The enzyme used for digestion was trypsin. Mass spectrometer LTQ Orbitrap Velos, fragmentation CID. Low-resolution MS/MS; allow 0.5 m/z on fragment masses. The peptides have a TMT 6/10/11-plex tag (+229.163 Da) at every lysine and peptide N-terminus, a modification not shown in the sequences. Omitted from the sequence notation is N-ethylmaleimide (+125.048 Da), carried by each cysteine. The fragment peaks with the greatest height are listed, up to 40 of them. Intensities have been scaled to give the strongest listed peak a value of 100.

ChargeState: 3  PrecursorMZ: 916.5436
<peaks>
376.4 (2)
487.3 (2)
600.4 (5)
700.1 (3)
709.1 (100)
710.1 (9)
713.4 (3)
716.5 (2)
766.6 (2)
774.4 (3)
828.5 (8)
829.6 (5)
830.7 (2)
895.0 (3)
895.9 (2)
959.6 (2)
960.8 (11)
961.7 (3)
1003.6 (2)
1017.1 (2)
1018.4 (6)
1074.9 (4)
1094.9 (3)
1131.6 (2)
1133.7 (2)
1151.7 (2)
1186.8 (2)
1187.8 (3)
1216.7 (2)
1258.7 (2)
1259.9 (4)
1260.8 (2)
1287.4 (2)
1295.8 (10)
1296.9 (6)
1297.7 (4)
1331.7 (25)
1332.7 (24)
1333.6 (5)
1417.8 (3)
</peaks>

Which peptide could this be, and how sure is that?
GSLLIDSSTIDPSVSKELAK (very strong, 99%)

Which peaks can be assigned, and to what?
y6 = 1133.7 | y9++ +PSV = 709.1 | y10++ +D = 766.6 | y14++ = 960.8 | y15++ +D = 1018.4 | y16++ +I = 1074.9 | y18++ +LL = 1187.8 | b3 +GSL = 487.3 | b4 +L = 600.4 | b5 +I = 713.4 | b6 +D = 828.5 | b10 = 1216.7 | b11 +D = 1331.7 | b17++ = 1094.9 | b19++ +LA = 1186.8 | b6 M+1 = 829.6 | b11 M+1 = 1332.7

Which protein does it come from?
3-hydroxyisobutyrate dehydrogenase, mitochondrial (Hibadh, Q99L13), residues 125 to 144.

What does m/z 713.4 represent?
Peak at m/z 713.4, assigned b5: the first 5 residues (GSLLI), charge 1+.

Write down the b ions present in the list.
b3, b4, b5, b6, b10, b11, b17 and b19.